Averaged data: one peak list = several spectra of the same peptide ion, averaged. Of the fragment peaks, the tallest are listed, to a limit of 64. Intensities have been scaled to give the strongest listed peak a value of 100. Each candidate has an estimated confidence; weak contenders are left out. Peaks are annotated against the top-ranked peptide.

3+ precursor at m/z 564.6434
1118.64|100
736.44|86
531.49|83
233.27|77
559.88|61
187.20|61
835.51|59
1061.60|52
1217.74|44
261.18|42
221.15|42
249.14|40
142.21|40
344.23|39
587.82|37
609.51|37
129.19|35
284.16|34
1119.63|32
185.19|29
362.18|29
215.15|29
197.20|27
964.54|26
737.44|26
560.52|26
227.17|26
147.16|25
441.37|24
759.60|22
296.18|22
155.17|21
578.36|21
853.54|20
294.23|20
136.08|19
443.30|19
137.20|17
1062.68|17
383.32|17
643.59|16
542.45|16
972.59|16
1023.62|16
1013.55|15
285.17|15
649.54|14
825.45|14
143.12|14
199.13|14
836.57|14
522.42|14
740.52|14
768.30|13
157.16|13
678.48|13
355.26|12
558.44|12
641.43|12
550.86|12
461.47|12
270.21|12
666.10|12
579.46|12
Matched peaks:
147.16 → y1
294.23 → y2
441.37 → y3
221.15 → y3(2+)
578.36 → y4
649.54 → y5
736.44 → y6
835.51 → y7
964.54 → y8
1061.60 → y9
531.49 → y9(2+)
1118.64 → y10
559.88 → y10(2+)
1217.74 → y11
609.51 → y11(2+)
666.10 → y12(2+)
215.15 → b2
362.18 → b3
129.19 → y1-H2O
550.86 → y10-H2O(2+)
197.20 → b2-H2O
344.23 → b3-H2O
187.20 → a2
522.42 → b10(2+) or y9-H2O(2+)
737.44 → y6+i
836.57 → y7+i
1062.68 → y9+i
1119.63 → y10+i
Best candidate: ITFLVGPEVSAHFFK
Estimated probability: 0.99
PTMs: none
Explained intensity: 57%
Bonds covered: 13 of 14

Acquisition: organism=Zea mays. Precursors were fragmented using HCD. Low-resolution MS/MS; allow 0.5 m/z on fragment masses.